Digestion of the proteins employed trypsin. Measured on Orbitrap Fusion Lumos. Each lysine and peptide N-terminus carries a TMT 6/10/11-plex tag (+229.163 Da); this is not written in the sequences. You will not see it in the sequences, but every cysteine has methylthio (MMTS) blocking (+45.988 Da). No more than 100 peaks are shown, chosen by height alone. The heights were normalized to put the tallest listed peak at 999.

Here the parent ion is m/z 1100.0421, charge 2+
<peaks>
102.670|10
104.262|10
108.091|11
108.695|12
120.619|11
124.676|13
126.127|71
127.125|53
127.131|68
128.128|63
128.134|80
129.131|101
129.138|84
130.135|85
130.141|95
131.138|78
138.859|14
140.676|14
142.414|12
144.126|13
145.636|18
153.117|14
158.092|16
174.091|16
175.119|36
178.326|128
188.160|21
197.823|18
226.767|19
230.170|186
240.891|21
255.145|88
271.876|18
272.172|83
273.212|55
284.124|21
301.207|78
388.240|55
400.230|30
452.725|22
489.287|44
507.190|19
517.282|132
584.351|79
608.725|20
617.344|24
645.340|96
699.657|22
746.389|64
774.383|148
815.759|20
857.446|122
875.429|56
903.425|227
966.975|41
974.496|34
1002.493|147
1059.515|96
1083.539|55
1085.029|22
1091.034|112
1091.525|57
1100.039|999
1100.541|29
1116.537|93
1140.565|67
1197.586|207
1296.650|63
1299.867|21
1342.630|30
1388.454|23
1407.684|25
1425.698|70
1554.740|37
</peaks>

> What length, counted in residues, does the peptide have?
A total of 19 residues.

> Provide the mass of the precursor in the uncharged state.
The calculation (m/z − 1.00728) × 2 returns 2198.070 Da.

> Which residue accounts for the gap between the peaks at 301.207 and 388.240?
Observed difference: 87.033. Matching residue: serine (S). Residue mass: 87.032.

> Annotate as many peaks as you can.
175.119 -> y1 +R; 272.172 -> y2 +P; 400.230 -> y3 +Q; 584.351 -> y5 +AL; 857.446 -> y8 +GSE; 1083.539 -> y10 +PE; 1140.565 -> y11 +G; 1197.586 -> y12 +G; 1296.650 -> y13 +V; 1425.698 -> y14 +E; 1554.740 -> y15 +E; 301.207 -> b1 +A; 388.240 -> b2 +S; 517.282 -> b3 +E; 645.340 -> b4 +Q; 774.383 -> b5 +E; 903.425 -> b6 +E; 1002.493 -> b7 +V; 1059.515 -> b8 +G; 1116.537 -> b9 +G; 1342.630 -> b11 +PE; 158.092 -> y1-NH3; 255.145 -> y2-NH3; 1407.684 -> y14-H2O; 273.212 -> a1; 489.287 -> a3; 617.344 -> a4; 746.389 -> a5; 875.429 -> a6; 974.496 -> a7; 1091.034 -> prec-H2O(2+); 1100.039 -> prec(2+); 284.124 -> int(GPE); 230.170 -> tag ion; 126.127 -> tag reporter; 127.125 -> tag reporter; 127.131 -> tag reporter; 128.128 -> tag reporter; 128.134 -> tag reporter; 129.131 -> tag reporter; 129.138 -> tag reporter; 130.135 -> tag reporter; 130.141 -> tag reporter; 131.138 -> tag reporter; 1100.541 -> prec(2+) 13C

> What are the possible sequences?
ASEQEEVGGPEGSEALQPR (confidence 0.99)

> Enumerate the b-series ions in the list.
b1, b2, b3, b4, b5, b6, b7, b8, b9 and b11.